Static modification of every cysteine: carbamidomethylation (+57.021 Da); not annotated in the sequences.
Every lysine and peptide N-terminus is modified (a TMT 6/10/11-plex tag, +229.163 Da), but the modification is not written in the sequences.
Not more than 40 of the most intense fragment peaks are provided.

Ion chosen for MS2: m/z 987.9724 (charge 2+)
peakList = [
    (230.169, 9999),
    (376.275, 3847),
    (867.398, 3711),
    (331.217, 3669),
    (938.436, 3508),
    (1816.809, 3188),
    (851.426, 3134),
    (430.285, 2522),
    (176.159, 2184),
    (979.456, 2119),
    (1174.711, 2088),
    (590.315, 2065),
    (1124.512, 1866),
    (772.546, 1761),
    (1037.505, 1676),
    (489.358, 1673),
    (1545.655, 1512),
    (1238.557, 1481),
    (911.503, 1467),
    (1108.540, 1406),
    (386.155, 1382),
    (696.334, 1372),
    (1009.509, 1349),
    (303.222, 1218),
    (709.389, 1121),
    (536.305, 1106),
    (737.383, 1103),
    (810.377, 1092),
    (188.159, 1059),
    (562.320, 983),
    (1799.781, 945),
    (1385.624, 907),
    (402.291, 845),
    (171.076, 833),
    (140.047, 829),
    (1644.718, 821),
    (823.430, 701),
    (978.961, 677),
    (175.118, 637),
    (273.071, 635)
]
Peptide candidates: {"TVCFNWAGNCCK": "firm, 99%"}
Mods: only the fixed ones; Mass error: -0.7 ppm; Matched intensity: 75%; Bond coverage: 11 of 11; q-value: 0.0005; Protein: UMOD/GP2/OIT3-like D8C domain-containing protein (NEMVEDRAFT_v1g242253, A7S1S9); Location: 521-532; Species: Nematostella vectensis; Measured neutral mass: 1973.930 Da; Order not shown by the fragments: none
Ion assignments: 376.275 y1, 536.305 y2, 696.334 y3, 810.377 y4, 867.398 y5, 938.436 y6, 1124.512 y7, 1238.557 y8, 1385.624 y9, 1545.655 y10, 1644.718 y11, 331.217 b1, 430.285 b2, 590.315 b3, 737.383 b4, 851.426 b5, 1037.505 b6, 1108.540 b7, 303.222 a1, 402.291 a2, 562.320 a3, 709.389 a4, 823.430 a5, 1009.509 a6, 978.961 precursor-H2O(2+), 979.456 precursor-NH3(2+), 230.169 cleaved tag

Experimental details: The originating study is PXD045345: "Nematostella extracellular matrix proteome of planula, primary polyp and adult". The sample comes from Nematostella vectensis. Sample details: material: decellularized mesoglea (extracellular matrix). For digestion, trypsin was used. Instrument of acquisition: Q Exactive.